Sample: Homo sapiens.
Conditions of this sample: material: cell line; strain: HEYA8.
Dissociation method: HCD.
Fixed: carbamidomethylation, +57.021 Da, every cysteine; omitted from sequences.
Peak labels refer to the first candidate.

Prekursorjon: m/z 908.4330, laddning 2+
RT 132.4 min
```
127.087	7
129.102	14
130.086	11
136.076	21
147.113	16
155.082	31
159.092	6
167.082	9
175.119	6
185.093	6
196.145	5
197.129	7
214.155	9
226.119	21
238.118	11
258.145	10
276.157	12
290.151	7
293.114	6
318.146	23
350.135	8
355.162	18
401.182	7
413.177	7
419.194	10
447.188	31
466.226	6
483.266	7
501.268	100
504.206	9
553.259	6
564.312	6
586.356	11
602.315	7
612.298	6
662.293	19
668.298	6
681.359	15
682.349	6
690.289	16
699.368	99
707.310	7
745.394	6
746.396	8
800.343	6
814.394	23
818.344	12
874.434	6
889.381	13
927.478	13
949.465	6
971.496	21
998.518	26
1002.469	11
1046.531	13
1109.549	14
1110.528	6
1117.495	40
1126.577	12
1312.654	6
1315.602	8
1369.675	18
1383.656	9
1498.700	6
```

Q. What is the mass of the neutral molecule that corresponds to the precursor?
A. (m/z − 1.00728) × 2 = 1814.851 Da.

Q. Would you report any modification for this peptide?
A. No, none to report.

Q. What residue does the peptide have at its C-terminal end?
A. Lysine, symbol K.

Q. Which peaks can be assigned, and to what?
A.
- a2, 127.087
- y1-18, 129.102
- y1-17, 130.086
- imm. Y, 136.076
- y1, 147.113
- b2, 155.082
- imm. W, 159.092
- int(PQ), 226.119
- y2-18, 258.145
- y2, 276.157
- a3, 290.151
- int(YE), 293.114
- b3, 318.146
- int(GYE), 350.135
- int(PQE), 355.162
- a4, 419.194
- b4, 447.188
- y4, 501.268
- b5, 504.206
- int(PTPQE), 553.259
- y5, 602.315
- a6, 662.293
- y6-18, 681.359
- b6, 690.289
- y6, 699.368
- b7-18, 800.343
- y7, 814.394
- b7, 818.344
- b8, 889.381
- y8, 927.478
- y9, 998.518
- b9, 1002.469
- y10-17, 1109.549
- b10, 1117.495
- y10, 1126.577
- y11, 1312.654
- b12, 1315.602
- y12, 1369.675

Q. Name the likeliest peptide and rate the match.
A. PGYEGWQALDPTPQEK
Confidence: 99%